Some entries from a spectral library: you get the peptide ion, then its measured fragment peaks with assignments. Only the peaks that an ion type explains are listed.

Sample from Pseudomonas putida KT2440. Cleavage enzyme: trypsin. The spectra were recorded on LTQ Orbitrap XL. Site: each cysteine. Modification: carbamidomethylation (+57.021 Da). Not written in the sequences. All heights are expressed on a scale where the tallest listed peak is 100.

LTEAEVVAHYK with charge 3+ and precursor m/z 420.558
102.0551|58% = immonium E; 110.0713|48% = immonium H; 129.1018|100% = y1-H2O; 130.0860|7% = y1-NH3;
136.0754|71% = immonium Y; 147.1119|40% = y1; 173.0914|14% = EA-CO internal; 187.1436|50% = a2;
197.1273|7% = b2-H2O; 201.0865|16% = EA internal; 203.1027|38% = TE-CO internal; 231.0961|48% = TE internal;
310.1747|48% = y2; 447.2370|23% = y3; 518.2690|47% = y4; 617.3394|54% = y5;
716.4033|36% = y6; 845.4532|20% = y7; 916.4818|34% = y8
Estimated confidence: 0.99

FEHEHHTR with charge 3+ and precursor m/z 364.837
110.0714|33% = immonium H; 120.0810|100% = immonium F; 207.1158|4% = y3++; 249.0982|7% = EH-H2O internal;
249.1222|9% = a2; 267.1093|9% = EH internal; 408.6957|13% = y6++; 413.2309|6% = y3;
464.2098|11% = y7-H2O++; 473.2144|6% = y7++; 550.2849|6% = y4
Estimated confidence: 0.99